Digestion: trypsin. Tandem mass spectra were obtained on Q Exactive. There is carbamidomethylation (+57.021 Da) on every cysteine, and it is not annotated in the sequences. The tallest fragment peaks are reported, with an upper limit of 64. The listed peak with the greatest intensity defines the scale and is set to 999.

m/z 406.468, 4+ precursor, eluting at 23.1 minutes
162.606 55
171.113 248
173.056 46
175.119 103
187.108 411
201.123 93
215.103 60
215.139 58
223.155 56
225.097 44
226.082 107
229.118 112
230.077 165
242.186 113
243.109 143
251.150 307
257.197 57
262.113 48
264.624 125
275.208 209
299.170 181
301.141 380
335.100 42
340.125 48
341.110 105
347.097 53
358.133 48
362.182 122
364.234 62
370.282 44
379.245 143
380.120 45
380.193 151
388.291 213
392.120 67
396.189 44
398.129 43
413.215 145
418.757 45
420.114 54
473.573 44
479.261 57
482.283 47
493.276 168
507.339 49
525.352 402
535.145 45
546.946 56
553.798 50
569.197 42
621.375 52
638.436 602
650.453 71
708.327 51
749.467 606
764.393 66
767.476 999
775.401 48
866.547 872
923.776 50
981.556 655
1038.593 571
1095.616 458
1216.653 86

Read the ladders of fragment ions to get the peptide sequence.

Precursor: m/z 406.468; charge: 4+; neutral mass: 1621.843 Da.

y series | from C-terminus | start H2O + H+ (19.018):
y2 275.208: +256.190 = perhaps K + K
y3 388.291: +113.083 = L/I
y4 525.352: +137.061 = H
y5 638.436: +113.084 = L/I
y6 767.476: +129.040 = E
y7 866.547: +99.071 = V
y9 1038.593: +172.046 = a gap that could be D + G
y10 1095.616: +57.023 = G
Mass difference, last y ion to MH+: 527.23 = a stretch of undetermined residues

b ions: N-terminus first, starting mass one proton (1.007):
b2 171.113: +170.106 = a gap that could be A + V, or G + L/I
b3 299.170: +128.057 = Q
b4 413.215: +114.045 = N

The complement of y 1095.616 lies 115.03 from b 413.215: D

Partial sequence: {170.106}QNDG{172.046}VELHL{256.190}. I and L are not distinguished.

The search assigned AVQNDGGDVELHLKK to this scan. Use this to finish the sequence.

170.106: AV, 170.106 by calculation
172.046: GD, 172.048 by calculation
256.190: KK, 256.190 by calculation
Peptide mass: 1621.842 Da (calculated).

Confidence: 99%
Fragment assignments:
- 171.11: b2
- 173.06: int DG
- 187.11: int DV-28
- 201.12: int VE-28
- 215.10: int DV
- 223.16: int LH-28
- 229.12: int VE
- 230.08: int ND
- 242.19: int LK
- 243.11: int QN
- 251.15: int LH
- 257.20: y2-18
- 275.21: y2
- 299.17: b3
- 358.13: int QND
- 362.18: int ELH-18
- 364.23: int LHL
- 370.28: y3-18
- 379.25: int HLK
- 380.19: int ELH
- 388.29: y3
- 396.19: b4-17
- 413.22: b4
- 479.26: int VELH
- 482.28: y8-18(2+)
- 493.28: int ELHL
- 507.34: y4-18
- 525.35: y4
- 638.44: y5
- 749.47: y6-18
- 767.48: y6
- 866.55: y7
- 1038.59: y9
- 1095.62: y10